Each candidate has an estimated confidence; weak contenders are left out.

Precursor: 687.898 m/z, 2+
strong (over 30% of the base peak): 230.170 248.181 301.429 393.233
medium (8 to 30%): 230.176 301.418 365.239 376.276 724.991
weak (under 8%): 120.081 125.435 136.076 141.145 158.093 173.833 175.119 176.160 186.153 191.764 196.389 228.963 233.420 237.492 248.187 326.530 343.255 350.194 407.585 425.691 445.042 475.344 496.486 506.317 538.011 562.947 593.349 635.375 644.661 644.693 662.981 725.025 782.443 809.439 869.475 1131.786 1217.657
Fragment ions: 376.276 y1 +K(+229.16); 475.344 y2 +V; 635.375 y3 +C(+57.02); 782.443 y4 +F; 869.475 y5 +S; 393.233 b1 +(+229.16)-Y; 506.317 b2 +I; 593.349 b3 +S; 365.239 a1; 120.081 imm(F); 136.076 imm(Y); 230.170 tag ion
Suggested sequence: (+229.16)-YISFC(+57.02)VK(+229.16) (confidence 99%)
Formula: C59[13C]8H105N11[15N]2O15S; Bonds covered: 6 of 6; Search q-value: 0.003; Protein match: Cholesterol transporter ABCA5 (Abca5, Q8K448); Position in protein: 1318-1324; Protein's organism: Mus musculus; Stretches of unproven order: none

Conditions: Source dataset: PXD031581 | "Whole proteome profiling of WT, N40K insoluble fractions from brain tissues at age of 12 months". Sample species: Mus musculus. The protease here was trypsin. Mass spectrometer: Q Exactive HF. Fragmentation method: HCD.